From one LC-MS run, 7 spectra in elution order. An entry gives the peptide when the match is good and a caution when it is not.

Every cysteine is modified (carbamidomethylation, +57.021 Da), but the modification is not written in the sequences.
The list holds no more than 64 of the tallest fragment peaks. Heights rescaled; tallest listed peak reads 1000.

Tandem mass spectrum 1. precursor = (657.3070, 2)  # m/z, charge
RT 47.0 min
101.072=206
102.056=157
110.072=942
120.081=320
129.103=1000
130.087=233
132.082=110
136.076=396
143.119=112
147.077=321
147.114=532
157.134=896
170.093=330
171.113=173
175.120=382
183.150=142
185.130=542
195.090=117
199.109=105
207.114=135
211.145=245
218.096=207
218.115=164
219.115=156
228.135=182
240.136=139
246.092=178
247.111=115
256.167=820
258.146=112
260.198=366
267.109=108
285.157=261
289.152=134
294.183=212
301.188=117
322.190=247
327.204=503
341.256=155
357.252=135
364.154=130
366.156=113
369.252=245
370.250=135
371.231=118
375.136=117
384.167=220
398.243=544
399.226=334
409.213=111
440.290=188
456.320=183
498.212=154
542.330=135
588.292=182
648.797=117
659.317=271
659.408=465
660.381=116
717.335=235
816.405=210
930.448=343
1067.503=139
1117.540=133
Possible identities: no peptide assigned

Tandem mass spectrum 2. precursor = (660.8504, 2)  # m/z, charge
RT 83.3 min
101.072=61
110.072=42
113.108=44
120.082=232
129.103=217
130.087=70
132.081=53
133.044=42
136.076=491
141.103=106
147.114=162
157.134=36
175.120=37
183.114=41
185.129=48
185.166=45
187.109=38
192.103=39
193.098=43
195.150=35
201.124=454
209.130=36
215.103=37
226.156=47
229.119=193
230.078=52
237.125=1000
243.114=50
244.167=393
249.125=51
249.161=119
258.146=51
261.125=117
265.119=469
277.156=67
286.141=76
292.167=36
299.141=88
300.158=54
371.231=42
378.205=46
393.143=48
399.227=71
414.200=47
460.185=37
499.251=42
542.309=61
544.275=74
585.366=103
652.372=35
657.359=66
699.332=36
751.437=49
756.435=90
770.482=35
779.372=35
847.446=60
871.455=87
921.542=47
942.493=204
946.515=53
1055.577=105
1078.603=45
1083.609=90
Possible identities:
  TYIADVINADPK as its M+1 isotope | high, 99%
Modified residues: none
From protein: Cysteine desulfurase, mitochondrial (NFS1, P87185)
Species: Candida albicans
Ion assignments:
129.103 y1-H2O
130.087 y1-NH3
136.076 Y immonium
147.114 y1
157.134 internal-IA-CO
185.129 internal-IA
187.109 internal-DV-CO
215.103 internal-DV
226.156 y2-H2O
237.125 a2
244.167 y2
249.161 internal-YI-CO
265.119 b2
277.156 internal-YI
286.141 internal-ADV
300.158 internal-IAD
378.205 b3
399.227 internal-IADV
414.200 internal-INAD
544.275 y5
657.359 y6
756.435 y7
871.455 y8
942.493 y9
1055.577 y10

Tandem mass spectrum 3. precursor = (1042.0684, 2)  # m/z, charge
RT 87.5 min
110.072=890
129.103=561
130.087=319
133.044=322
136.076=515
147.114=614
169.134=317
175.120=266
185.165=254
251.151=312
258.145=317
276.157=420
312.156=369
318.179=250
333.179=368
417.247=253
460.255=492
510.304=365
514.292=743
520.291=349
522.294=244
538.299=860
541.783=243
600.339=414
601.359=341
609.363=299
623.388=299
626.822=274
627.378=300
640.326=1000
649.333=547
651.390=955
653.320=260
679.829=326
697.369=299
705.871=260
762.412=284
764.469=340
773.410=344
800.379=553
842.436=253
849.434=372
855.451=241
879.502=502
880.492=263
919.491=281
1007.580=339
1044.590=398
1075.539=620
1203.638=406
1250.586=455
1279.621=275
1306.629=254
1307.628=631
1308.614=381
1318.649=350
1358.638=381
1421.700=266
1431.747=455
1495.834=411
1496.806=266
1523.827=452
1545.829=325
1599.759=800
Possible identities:
  VSLTHLIDKPEPVDYVEK as its M+1 isotope | high, 99%
Modified residues: none
From protein: Mitochondrial 54S ribosomal protein YmL47 (CAALFM_C201030WA, A0A1D8PG94)
Species: Candida albicans
Ion assignments:
110.072 H immonium
129.103 y1-H2O
130.087 y1-NH3
136.076 Y immonium
147.114 y1
258.145 y2-H2O
276.157 y2
312.156 internal-PVD
510.304 a5
520.291 b5-H2O
538.299 b5
623.388 a6
651.390 b6
653.320 y5
764.469 b7
849.434 y7
879.502 b8
1007.580 b9
1075.539 y9
1203.638 y10
1318.649 y11
1431.747 y12

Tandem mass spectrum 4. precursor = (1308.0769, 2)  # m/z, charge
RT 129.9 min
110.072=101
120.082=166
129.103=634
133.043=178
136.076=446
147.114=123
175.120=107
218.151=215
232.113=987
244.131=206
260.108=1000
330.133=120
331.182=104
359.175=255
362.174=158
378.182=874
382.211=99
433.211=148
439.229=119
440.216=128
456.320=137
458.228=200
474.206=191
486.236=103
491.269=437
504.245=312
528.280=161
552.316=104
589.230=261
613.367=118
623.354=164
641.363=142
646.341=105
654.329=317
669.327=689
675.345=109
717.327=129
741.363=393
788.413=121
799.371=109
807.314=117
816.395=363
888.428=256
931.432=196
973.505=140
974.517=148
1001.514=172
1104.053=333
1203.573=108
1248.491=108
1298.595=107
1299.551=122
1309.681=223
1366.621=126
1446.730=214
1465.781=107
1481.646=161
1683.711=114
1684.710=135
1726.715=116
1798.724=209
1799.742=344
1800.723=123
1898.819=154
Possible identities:
  CVVDDKVDSDDYSDLFSYICAK as its M+1 isotope | high, 99%
Modified residues: only the fixed ones
From protein: pH-responsive protein 2 (PHR2, O13318)
Species: Candida albicans
Ion assignments:
120.082 F immonium
129.103 y1-H2O
133.043 a1
136.076 Y immonium
147.114 y1
218.151 y2
232.113 a2
244.131 internal-DK
260.108 b2
331.182 a3
359.175 b3
378.182 y3
458.228 internal-VDDK
474.206 b4
491.269 y4
589.230 b5
654.329 y5
717.327 b6
741.363 y6
799.371 b7-NH3
807.314 b14++
816.395 b7
888.428 y7
931.432 b8
1001.514 y8
1203.573 y10
1248.491 b11
1366.621 y11
1481.646 y12
1683.711 y14
1684.710 y14 13C
1726.715 b15
1798.724 y15
1799.742 y15 13C

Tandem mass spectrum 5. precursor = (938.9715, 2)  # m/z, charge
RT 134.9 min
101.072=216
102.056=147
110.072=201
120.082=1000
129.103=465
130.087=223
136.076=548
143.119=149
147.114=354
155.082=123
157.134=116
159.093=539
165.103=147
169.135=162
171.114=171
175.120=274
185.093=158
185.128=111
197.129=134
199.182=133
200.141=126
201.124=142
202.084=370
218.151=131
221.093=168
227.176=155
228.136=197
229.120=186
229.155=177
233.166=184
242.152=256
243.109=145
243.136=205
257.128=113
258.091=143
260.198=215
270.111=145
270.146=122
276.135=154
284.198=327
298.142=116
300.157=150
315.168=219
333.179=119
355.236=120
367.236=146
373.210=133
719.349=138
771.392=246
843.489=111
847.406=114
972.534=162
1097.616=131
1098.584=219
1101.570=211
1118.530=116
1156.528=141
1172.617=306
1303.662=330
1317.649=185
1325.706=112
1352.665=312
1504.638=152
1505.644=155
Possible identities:
  TDWFNIVEVPAETPEK as its M+2 isotope | low, 45%
Ion assignments:
102.056 E immonium
120.082 F immonium
129.103 y1-H2O
130.087 y1-NH3
147.114 y1
159.093 W immonium
298.142 internal-PAE
373.210 y3
771.392 y7
1098.584 y10
1325.706 y12

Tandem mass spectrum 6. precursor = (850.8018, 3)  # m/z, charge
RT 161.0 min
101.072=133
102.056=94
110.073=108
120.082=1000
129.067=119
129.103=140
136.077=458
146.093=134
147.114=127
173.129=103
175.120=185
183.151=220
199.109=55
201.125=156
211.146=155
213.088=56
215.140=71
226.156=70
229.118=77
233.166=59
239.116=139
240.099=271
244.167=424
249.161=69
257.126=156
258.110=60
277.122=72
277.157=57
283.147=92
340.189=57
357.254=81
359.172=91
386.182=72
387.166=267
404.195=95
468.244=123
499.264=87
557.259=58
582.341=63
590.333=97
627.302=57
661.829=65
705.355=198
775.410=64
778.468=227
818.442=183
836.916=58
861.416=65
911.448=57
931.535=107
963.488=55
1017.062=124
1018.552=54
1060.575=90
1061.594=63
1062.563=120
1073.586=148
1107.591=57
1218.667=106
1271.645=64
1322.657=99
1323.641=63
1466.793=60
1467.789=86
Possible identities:
  QQFLPIEQVFEEHNVLIQLPK as its M+1 isotope | fairly high, 90%
Modified residues: none
From protein: K Homology domain-containing protein (CAALFM_C111860WA, A0A1D8PF90)
Species: Candida albicans
Ion assignments:
101.072 a1
102.056 E immonium
110.073 H immonium
120.082 F immonium
129.103 y1-H2O
147.114 y1
183.151 internal-LP-CO
211.146 internal-LP
226.156 y2-H2O
239.116 b2-H2O
240.099 b2-NH3
244.167 y2
257.126 b2
258.110 internal-EQ
277.122 internal-FE
340.189 internal-PIE
357.254 y3
386.182 b3-H2O
387.166 b3-NH3
404.195 b3
499.264 b4-H2O
861.416 b14-H2O++
911.448 b15-NH3++
1017.062 y17++

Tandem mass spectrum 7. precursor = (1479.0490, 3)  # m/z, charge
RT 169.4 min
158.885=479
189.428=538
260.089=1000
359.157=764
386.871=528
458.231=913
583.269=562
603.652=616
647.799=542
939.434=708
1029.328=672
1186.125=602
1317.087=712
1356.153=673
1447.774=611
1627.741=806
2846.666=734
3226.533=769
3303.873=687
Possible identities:
  SGDVVMFATDGVTDNVIPQDIELFLKDHEETNQLDDVANK as its M+3 isotope | very low, 30%
  SGDVVMFATDGVTDN[+0.9840]VIPQDIELFLKDHEETNQLDDVANK as its M+2 isotope | very low, 30%
Deamidation and a 13C precursor both add about 1 Da.
Ion assignments for the first candidate:
260.089 b3
359.157 b4
458.231 b5
1356.153 y23++
1627.741 y14

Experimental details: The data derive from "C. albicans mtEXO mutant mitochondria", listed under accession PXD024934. Sample source (organism): Candida albicans. The peptides come from proteins digested with trypsin. The peptide ions were fragmented by HCD; the mass spectrometer was LTQ Orbitrap Elite.